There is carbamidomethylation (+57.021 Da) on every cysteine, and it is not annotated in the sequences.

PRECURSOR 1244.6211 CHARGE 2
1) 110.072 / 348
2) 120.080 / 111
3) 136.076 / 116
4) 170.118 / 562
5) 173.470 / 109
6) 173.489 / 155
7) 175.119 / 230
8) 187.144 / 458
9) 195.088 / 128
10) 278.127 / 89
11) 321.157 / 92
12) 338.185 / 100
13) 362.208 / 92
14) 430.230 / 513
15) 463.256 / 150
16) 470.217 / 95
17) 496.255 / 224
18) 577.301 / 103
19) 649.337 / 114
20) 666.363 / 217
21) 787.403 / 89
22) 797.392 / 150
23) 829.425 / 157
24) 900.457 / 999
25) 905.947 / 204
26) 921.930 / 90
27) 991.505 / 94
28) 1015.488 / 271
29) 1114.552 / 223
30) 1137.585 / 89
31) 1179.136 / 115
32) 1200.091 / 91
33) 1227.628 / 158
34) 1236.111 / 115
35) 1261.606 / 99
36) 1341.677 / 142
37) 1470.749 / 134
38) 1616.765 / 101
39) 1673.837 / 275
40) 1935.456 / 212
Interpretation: TNK[hydroxyisobutyryl]FTHGFQNIVDAYGIGTYR (confidence 0.90)
Mods: hydroxyisobutyrylation on K3; Molecular formula: C113H166N30O34; Mass error: +3.8 ppm; Bond coverage: 14 of 20; Source protein: V-type proton ATPase 116 kDa subunit a 1 (Atp6v0a1, Q9Z1G4); Residues: 374-394; Protein's organism: Mus musculus; Order not fixed by the main ion series: T1-K3, G7-Q9, G16-I17, G18-T19
Fragment annotation: 175.119 -> y1; 338.185 -> y2; 496.255 -> y4; 666.363 -> y6; 829.425 -> y7; 900.457 -> y8; 1015.488 -> y9; 1114.552 -> y10; 1227.628 -> y11; 1341.677 -> y12; 1673.837 -> y15; 905.947 -> y16++; 430.230 -> b3; 577.301 -> b4; 1261.606 -> b10; 321.157 -> y2-NH3; 649.337 -> y6-NH3; 797.392 -> b6-H2O; 1236.111 -> parent-NH3++; 195.088 -> int HG; 362.208 -> int K[hydroxyisobutyryl]F; 463.256 -> int K[hydroxyisobutyryl]FT; 470.217 -> int HGFQ; 110.072 -> H immonium; 120.080 -> F immonium; 136.076 -> Y immonium

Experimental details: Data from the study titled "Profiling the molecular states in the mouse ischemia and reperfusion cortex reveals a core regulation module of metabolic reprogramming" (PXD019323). Organism of origin: Mus musculus. The protein sample was treated with trypsin for digestion. Instrument: Q Exactive Plus (fragmentation by HCD).